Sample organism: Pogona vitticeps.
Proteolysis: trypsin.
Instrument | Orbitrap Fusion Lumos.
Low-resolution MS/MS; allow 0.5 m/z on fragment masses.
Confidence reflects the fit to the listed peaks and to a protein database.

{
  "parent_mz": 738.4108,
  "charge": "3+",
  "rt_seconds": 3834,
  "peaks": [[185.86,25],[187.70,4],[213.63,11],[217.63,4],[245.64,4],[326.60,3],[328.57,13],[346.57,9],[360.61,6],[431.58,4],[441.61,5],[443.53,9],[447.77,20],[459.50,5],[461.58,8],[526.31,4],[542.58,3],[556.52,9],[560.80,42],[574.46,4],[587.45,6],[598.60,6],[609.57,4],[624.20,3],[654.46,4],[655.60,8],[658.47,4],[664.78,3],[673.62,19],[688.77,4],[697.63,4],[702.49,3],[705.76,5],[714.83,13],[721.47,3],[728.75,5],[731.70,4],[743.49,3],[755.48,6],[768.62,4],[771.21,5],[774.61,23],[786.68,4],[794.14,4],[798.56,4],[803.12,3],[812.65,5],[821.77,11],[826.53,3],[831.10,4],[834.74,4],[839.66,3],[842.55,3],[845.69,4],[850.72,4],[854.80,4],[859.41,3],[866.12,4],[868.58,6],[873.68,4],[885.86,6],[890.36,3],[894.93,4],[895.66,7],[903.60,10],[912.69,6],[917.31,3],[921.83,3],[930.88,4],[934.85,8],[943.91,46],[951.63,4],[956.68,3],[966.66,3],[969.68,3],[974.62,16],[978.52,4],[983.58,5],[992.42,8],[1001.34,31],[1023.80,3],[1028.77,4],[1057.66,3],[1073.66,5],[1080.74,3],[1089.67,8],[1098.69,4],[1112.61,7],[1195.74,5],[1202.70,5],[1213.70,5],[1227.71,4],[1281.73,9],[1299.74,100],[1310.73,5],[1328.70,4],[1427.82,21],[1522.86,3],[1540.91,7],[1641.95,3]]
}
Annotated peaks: y5 560.80, y7 774.61, y8 903.60, y9 974.62, y10 1089.67, y11 1202.70, y12 1299.74, y13 1427.82, y13++ 714.83, y15 1641.95, y15++ 821.77, y17++ 943.91, y18++ 1001.34, y19++ 1057.66, b7 786.68, b12 1310.73, y9-H2O 956.68, y12-H2O 1281.73, y17-H2O++ 934.85, y18-H2O++ 992.42, b7-H2O 768.62, y6 or b6 673.62
Assignment: VIDPFTIKPLDAETIISNAR
Est. probability: 99%
Alternative assignments: none
Modifications: none
Precursor mass error: +0.1 ppm
Explained intensity: 49%
Backbone bonds with an ion: 12 of 19
Organism: Pogona vitticeps
Observed mass: 2212.211 Da